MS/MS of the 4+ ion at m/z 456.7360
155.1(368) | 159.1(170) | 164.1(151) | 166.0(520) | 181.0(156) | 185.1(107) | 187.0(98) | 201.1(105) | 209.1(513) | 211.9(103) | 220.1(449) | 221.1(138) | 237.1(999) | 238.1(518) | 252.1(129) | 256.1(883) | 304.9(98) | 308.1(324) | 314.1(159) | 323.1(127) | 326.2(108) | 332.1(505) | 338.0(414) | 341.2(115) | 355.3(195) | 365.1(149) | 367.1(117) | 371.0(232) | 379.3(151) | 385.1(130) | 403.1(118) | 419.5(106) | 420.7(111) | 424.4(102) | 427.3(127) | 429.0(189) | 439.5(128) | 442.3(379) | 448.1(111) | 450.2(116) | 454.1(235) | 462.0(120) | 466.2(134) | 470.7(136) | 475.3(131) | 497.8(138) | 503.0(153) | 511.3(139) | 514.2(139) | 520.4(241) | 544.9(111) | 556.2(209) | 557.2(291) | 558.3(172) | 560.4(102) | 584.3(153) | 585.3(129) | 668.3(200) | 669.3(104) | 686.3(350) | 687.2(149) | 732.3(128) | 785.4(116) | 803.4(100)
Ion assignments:
mz,ion
155.1,y1
209.1,a2
237.1,b2
256.1,y2
308.1,b3
355.3,y3
379.3,b4
442.3,y4
450.2,b5
520.4,b10++
557.2,y5
668.3,y6-H2O
686.3,y6
687.2,y6 isotope
785.4,y7
Rank 1: VHAAADK[Label:13C(6)15N(2)]HNSVEDSVTK[Label:13C(6)15N(2)], confident, 99%
PTMs: a heavy SILAC label on K7 and a heavy SILAC label on K17; Formula: C63[13C]12H122N20[15N]4O28; Calculated monoisotopic mass: 1822.9144 Da; Error: +0.3 ppm; Explained intensity: 39%; Cleavages seen: 11 of 16; Source protein: Cyclin-T1 (CCNT1, O60563); Residues: 486-502; Protein's organism: Homo sapiens; Residues the ladder does not order: V1-H2, D6-S10

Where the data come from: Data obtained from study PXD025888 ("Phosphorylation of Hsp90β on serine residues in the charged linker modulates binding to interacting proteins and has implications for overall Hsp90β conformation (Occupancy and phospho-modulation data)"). Material from Homo sapiens was analysed. Spectra from Orbitrap Fusion. The fragment scans are low resolution (about ±0.5 m/z).